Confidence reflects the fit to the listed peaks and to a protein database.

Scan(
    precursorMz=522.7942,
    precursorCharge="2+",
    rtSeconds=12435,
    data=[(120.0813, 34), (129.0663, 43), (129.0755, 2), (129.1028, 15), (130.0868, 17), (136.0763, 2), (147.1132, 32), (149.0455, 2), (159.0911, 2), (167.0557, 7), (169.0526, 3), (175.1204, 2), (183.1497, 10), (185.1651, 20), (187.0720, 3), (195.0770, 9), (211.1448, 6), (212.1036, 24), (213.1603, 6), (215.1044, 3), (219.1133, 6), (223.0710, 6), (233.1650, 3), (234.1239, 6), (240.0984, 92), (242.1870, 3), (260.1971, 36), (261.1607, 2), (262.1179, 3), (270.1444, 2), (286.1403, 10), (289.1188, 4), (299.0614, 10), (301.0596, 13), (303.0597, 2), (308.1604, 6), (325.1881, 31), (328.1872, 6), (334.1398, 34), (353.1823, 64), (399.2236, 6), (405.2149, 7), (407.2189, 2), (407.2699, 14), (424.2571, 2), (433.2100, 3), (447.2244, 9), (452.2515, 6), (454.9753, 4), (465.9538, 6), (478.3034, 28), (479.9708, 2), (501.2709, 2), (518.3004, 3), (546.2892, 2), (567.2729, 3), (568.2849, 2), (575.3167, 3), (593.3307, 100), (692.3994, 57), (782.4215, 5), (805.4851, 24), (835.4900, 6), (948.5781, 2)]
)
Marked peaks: 147.1132 = y1 +K | 260.1971 = y2 +L | 407.2699 = y3 +F | 478.3034 = y4 +A | 593.3307 = y5 +D | 692.3994 = y6 +V | 805.4851 = y7 +L | 240.0984 = b2 +[Gln->pyro-Glu]-QQ | 353.1823 = b3 +L | 452.2515 = b4 +V | 567.2729 = b5 +D | 129.1028 = y1-H2O | 130.0868 = y1-NH3 | 242.1870 = y2-H2O | 575.3167 = y5-H2O | 223.0710 = b2-NH3 | 212.1036 = a2 | 325.1881 = a3 | 424.2571 = a4 | 185.1651 = internal LV-CO | 187.0720 = internal DA | 213.1603 = internal LV | 215.1044 = internal VD | 219.1133 = internal AF | 233.1650 = internal FL-CO | 261.1607 = internal FL | 286.1403 = internal VDA | 328.1872 = internal LVD | 334.1398 = internal DAF | 399.2236 = internal LVDA | 433.2100 = internal VDAF | 447.2244 = internal DAFL | 120.0813 = immonium F
Potential peptides: {"[Gln->pyro-Glu]-QQLVDAFLK": "very likely"}
Modifications: cyclisation to pyroglutamate on the N-terminus; Calculated mass: 1043.5651 Da; From protein: Fanconi-associated nuclease 1 (FAN1, Q9Y2M0); Order not shown by the fragments: Q1-Q2

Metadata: The biological source of the sample is Homo sapiens. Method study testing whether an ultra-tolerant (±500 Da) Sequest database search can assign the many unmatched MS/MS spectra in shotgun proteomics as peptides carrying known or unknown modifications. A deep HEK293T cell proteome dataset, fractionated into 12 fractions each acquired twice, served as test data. Sample conditions: strain: HEK293T; material: cells; method: Q Exactive, data-dependent MS/MS. The enzyme used for digestion was trypsin. How were the ions fragmented? By HCD.